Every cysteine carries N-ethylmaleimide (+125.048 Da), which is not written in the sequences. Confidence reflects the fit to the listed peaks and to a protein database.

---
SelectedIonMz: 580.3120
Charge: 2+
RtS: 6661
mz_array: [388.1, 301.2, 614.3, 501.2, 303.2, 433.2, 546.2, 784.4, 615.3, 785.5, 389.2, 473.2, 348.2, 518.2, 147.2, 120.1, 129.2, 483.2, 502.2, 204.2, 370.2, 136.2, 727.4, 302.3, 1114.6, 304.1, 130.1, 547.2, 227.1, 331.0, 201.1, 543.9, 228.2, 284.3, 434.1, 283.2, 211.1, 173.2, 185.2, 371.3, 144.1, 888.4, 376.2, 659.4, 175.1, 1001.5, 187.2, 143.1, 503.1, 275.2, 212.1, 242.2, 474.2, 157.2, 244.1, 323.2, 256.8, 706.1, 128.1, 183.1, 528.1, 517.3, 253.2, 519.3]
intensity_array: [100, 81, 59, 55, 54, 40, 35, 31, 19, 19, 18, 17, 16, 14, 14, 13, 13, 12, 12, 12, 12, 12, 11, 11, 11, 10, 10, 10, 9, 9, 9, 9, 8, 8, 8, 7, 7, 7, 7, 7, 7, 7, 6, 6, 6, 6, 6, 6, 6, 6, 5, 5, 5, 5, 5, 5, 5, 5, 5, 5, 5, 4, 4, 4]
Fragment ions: 388.1 y4 | 301.2 y3 | 614.3 y6 | 501.2 y5 | 433.2 b3 | 546.2 b4 | 784.4 y8 | 615.3 y6 iso1 | 785.5 y8 iso1 | 389.2 y4 iso1 | 348.2 a2 | 518.2 a4 | 147.2 y1 | 120.1 imm F | 129.2 y1-H2O | 483.2 y5-H2O | 502.2 y5 iso1 | 204.2 y2 | 370.2 y4-H2O | 727.4 y7 | 547.2 b4 iso1 | 201.1 a1 | 434.1 b3 iso1 | 283.2 y3-H2O | 376.2 b2 | 659.4 b5 | 187.2 y2-NH3 | 528.1 b4-H2O
Possible identities: {"CFGLLLSPGK": 0.99}
Mods: only the fixed ones; Calculated mass: 1158.6107 Da; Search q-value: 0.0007; Order taken from the database: C1-F2

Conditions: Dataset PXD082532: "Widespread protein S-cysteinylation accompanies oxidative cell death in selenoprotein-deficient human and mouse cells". Organisms in this study: Homo sapiens and Mus musculus. Experimental condition: extract: in-gel tryptic digest. Cleaved with trypsin. Acquisition: HCD on Orbitrap Fusion Lumos. Fragment tolerance: 0.5 m/z.